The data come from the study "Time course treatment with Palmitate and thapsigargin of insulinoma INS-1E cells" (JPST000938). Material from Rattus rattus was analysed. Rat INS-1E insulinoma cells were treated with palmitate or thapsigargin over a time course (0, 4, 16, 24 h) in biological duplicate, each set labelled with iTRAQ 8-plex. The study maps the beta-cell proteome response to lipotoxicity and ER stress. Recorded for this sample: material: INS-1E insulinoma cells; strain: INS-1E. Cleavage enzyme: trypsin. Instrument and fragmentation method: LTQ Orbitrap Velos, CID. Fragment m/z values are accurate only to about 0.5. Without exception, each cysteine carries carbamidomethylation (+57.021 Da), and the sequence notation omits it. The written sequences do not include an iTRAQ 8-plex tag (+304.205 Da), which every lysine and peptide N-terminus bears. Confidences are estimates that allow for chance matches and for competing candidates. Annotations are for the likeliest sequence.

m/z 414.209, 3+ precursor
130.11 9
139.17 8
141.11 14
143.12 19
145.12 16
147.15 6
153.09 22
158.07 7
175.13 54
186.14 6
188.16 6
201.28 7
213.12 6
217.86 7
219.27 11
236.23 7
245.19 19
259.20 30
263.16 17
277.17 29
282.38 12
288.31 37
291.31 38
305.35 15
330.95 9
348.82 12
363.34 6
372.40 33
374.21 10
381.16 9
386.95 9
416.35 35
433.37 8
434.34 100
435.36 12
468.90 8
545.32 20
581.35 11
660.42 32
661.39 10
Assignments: 158.07: y1-NH3, 175.13: y1, 288.31: y2, 291.31: b2++, 330.95: y5++, 416.35: y3, 434.34: b1, 435.36: b1 13C, 545.32: y4, 581.35: b2, 660.42: y5, 661.39: y5 13C
Interpretation: EM(+15.99)DEQIR
How sure: 0.99
PTMs: oxidation on M2; Chemical formula: C43[13C]7H85N14[15N]O19S; Calculated mass: 1239.6072 Da; Share of listed intensity explained: 50%; Bond coverage: 6 of 6; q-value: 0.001; Observed mass: 1239.605 Da